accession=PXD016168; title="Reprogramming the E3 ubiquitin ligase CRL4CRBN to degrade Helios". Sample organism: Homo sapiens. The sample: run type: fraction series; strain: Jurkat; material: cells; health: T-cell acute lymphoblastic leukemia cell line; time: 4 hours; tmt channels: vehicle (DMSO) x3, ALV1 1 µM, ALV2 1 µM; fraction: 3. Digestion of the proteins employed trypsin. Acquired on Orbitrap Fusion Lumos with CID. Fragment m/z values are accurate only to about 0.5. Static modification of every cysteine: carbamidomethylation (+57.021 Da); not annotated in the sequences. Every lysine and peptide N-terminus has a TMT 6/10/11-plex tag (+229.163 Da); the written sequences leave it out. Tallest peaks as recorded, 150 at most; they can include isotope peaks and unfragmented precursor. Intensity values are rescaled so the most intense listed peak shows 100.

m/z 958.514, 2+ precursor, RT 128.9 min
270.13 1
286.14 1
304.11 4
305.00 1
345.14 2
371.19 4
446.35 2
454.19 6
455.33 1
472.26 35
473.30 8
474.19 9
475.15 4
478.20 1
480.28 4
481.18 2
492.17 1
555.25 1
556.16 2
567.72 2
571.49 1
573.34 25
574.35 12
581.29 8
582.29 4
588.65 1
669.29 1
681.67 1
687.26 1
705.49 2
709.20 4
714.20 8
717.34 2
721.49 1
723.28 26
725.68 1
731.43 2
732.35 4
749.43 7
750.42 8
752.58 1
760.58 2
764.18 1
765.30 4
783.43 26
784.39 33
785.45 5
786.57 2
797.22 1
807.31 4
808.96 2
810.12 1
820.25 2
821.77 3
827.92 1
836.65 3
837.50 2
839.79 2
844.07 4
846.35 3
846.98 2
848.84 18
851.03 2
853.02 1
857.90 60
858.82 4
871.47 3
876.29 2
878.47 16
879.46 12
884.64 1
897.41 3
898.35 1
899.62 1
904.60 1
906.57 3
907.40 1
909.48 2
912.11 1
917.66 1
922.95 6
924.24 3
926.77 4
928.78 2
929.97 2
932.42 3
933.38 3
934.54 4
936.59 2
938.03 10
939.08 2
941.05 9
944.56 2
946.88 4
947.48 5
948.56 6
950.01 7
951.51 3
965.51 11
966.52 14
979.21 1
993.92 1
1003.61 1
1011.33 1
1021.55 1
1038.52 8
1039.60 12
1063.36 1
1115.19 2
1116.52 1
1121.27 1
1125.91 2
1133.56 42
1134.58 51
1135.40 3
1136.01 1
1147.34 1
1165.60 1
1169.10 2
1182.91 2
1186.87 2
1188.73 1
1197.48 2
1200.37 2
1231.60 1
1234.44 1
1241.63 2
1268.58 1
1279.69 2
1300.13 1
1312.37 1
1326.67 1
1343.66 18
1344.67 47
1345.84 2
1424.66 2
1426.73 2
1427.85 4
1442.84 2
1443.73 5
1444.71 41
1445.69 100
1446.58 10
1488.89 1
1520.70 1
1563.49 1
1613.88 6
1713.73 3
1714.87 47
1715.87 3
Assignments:
1133.56	b9
1444.71	b12
472.26	y5
783.43	y8
573.34	y6
1343.66	b11
878.47	b6
574.35	y6 M+1
965.51	b7
474.19	b2
1038.52	y11
473.30	y5 M+1
454.19	y5-H2O
947.48	b7-H2O
304.11	y3
951.51	y10
455.33	y5-H2O M+1
Call: DEPPPLSPAPLTPATPS
Confidence: 99%
Theoretical neutral mass: 1915.0141 Da; Bonds covered: 7 of 16; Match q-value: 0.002; Organism: Homo sapiens; Order taken from the database: D1-E2, P3-L6, P8-A9, P10-L11, P13-A14, T15-S17